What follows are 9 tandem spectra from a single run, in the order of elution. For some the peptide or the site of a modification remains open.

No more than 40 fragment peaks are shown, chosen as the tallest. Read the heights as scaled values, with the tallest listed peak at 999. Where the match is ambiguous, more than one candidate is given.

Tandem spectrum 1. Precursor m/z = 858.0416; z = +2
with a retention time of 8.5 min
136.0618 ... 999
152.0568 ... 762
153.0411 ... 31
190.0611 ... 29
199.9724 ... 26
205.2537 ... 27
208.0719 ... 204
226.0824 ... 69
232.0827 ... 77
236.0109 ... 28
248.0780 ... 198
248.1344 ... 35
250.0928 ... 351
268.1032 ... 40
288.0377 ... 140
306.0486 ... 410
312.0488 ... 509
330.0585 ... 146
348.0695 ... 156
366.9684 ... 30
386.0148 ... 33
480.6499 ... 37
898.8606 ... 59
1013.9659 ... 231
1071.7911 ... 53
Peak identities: no assignments
ID: none found

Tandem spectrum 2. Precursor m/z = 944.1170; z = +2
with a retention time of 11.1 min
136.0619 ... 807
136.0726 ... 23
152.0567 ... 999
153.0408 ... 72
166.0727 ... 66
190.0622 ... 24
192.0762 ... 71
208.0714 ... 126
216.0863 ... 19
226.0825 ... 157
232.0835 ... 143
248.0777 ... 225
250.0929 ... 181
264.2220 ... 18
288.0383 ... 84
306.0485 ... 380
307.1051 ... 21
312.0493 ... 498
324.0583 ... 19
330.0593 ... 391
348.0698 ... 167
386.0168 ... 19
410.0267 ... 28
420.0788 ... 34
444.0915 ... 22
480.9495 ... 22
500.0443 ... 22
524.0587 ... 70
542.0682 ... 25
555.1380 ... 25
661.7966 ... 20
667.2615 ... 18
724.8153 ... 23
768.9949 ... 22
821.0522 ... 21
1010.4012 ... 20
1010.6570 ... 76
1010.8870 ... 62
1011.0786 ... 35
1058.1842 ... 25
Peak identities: no assignments
ID: no peptide assigned

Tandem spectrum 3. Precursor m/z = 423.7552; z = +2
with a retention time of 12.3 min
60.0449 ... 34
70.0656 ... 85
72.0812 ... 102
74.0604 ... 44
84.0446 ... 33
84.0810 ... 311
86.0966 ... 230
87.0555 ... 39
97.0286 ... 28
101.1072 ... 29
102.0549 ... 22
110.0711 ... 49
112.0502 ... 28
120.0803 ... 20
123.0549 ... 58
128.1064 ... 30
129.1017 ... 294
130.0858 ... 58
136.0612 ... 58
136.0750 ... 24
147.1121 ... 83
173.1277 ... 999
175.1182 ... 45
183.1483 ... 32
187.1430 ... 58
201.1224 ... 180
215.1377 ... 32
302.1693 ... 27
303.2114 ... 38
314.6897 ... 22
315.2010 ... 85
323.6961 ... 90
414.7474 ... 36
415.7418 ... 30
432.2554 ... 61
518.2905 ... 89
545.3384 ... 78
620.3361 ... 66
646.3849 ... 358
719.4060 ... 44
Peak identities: y1 (147.1121), y2 (303.2114), y3 (432.2554), y4 (545.3384), y5 (646.3849), y5²⁺ (323.6961), b2 (201.1224), b3 (302.1693), y1-H2O (129.1017), y1-NH3 (130.0858), y5-H2O²⁺ (314.6897), a1 (60.0449), a2 (173.1277), p-H2O²⁺ (414.7474), internal IT-CO (187.1430), internal IT (215.1377), T immonium (74.0604), E-H2O immonium (84.0446), K-NH3 immonium (84.0810), L/I immonium (86.0966), K immonium (101.1072), E immonium (102.0549)
ID: SITLERK (60%); SITIERK (30%)

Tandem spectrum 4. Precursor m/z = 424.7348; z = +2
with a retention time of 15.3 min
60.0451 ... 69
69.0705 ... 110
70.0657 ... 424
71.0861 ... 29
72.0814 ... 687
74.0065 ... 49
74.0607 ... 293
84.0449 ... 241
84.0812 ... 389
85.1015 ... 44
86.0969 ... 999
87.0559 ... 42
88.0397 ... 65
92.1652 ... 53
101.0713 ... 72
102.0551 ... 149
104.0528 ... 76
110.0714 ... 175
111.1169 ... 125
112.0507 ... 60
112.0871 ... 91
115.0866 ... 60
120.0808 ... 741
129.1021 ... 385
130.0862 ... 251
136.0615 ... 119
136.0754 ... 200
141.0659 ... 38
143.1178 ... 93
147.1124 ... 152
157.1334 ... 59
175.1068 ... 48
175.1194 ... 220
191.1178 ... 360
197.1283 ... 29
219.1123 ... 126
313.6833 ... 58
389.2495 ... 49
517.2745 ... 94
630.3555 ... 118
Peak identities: y1 (147.1124), y6 (630.3555), b2 (219.1123), b5 (517.2745), y1-H2O (129.1021), y1-NH3 (130.0862), a2 (191.1178), K-NH3 immonium (84.0812), L/I immonium (86.0969), N immonium (87.0559), F immonium (120.0808)
ID: AFLANNAK (50%)

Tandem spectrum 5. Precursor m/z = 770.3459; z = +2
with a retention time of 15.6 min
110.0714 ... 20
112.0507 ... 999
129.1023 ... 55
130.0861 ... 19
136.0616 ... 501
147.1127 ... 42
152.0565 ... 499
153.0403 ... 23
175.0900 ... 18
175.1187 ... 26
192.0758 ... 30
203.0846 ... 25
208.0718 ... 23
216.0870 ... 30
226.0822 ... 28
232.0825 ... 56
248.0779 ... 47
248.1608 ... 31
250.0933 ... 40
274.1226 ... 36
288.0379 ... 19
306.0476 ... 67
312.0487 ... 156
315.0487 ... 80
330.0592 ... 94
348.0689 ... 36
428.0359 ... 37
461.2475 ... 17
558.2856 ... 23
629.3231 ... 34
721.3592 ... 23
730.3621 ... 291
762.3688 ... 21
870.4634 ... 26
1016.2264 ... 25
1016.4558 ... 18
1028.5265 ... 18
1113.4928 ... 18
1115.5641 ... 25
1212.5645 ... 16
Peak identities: y1 (147.1127), y2 (248.1608), y8 (870.4634), y10 (1028.5265), b2 (203.0846), b3 (274.1226), y1-H2O (129.1023), y1-NH3 (130.0861), a2 (175.0900), p-H3PO4²⁺ (721.3592), H immonium (110.0714)
ID: CVAAS[Phospho]SAHSGELVTK (75%); CVAASS[Phospho]AHSGELVTK (5%)
Protein: Stalk cross-band protein StpD (stpD, A0A0H3C9Z9)

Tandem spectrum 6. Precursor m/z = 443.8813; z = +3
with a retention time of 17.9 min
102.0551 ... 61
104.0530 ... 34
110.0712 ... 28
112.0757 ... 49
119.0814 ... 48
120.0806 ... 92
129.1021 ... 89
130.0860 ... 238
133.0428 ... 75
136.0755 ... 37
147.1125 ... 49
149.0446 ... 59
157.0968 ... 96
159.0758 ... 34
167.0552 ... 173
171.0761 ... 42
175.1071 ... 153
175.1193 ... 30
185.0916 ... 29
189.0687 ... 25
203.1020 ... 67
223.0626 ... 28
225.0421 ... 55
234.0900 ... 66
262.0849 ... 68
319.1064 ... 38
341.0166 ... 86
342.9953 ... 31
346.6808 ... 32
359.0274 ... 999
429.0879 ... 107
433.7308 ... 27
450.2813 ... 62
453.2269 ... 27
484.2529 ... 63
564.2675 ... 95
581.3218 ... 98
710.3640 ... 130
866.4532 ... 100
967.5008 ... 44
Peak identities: no assignments
ID: unidentified

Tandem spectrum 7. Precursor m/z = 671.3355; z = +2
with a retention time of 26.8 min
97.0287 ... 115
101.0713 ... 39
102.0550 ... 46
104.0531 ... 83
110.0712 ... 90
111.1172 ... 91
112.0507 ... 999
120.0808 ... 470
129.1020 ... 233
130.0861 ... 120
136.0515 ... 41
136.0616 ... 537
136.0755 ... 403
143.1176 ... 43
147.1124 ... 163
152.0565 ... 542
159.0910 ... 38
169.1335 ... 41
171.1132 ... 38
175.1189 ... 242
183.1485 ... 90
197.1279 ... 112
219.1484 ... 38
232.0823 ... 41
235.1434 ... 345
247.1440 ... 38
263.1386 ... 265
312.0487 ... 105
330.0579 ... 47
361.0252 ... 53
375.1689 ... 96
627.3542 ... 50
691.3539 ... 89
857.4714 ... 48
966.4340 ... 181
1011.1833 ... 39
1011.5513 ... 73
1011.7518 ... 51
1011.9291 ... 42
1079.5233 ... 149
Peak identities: no assignments
ID: not identified

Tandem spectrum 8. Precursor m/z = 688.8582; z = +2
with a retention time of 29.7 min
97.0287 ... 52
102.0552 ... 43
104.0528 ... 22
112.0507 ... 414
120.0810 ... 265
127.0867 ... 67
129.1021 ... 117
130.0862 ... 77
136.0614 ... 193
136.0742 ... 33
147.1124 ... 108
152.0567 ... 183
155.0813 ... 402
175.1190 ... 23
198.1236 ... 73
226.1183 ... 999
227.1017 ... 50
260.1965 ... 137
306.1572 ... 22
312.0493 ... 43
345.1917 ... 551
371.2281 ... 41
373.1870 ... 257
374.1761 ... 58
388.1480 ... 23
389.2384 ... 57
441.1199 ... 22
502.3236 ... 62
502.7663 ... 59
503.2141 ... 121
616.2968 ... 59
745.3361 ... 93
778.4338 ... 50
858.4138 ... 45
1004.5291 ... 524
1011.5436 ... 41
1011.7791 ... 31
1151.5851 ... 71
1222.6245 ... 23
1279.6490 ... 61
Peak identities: y1 (147.1124), y2 (260.1965), y3 (389.2384), y4 (502.3236), y6 (778.4338), y8 (1004.5291), y8²⁺ (502.7663), y10 (1222.6245), y11 (1279.6490), b2 (155.0813), b3 (226.1183), b4 (373.1870), y1-H2O (129.1021), y1-NH3 (130.0862), y3-H2O (371.2281), a2 (127.0867), a3 (198.1236), a4 (345.1917), internal PE (227.1017), internal PEFE (503.2141), internal PEFEI (616.2968), internal PEFEIE (745.3361), E immonium (102.0552), F immonium (120.0810)
ID: PGAFPEFEIELK (90%)
Precursor error: -0.4 ppm

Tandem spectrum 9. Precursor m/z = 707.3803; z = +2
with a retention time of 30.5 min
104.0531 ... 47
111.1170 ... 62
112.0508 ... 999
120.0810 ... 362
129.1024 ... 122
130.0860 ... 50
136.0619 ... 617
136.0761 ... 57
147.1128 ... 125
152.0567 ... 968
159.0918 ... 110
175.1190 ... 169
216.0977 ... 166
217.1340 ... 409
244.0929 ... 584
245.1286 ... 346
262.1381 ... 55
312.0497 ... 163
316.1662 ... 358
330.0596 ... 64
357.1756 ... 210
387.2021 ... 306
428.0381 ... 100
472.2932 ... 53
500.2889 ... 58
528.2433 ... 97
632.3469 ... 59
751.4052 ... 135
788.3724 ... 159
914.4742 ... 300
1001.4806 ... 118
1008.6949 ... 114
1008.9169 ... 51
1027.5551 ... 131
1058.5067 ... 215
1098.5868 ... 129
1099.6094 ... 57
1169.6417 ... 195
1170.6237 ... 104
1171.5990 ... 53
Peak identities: y1 (175.1190), y6 (751.4052), y7 (914.4742), y8 (1027.5551), y9 (1098.5868), y10 (1169.6417), b2 (245.1286), b3 (316.1662), b4 (387.2021), b5 (500.2889), a2 (217.1340), a5 (472.2932), F immonium (120.0810), Y immonium (136.0761)
ID: PFAAIYSTFLQR (90%)
Precursor error: +0.6 ppm

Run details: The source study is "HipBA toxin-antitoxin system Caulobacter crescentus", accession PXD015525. The sample is from Caulobacter vibrioides NA1000. The sample: strain: NA1000; material: cells; genotype: wild type; time: exponential phase; medium: PYE; extract: SCX fraction, IMAC phosphopeptide enrichment. The proteins had been digested by trypsin. Instrument used: Q Exactive. Fragmentation used: HCD.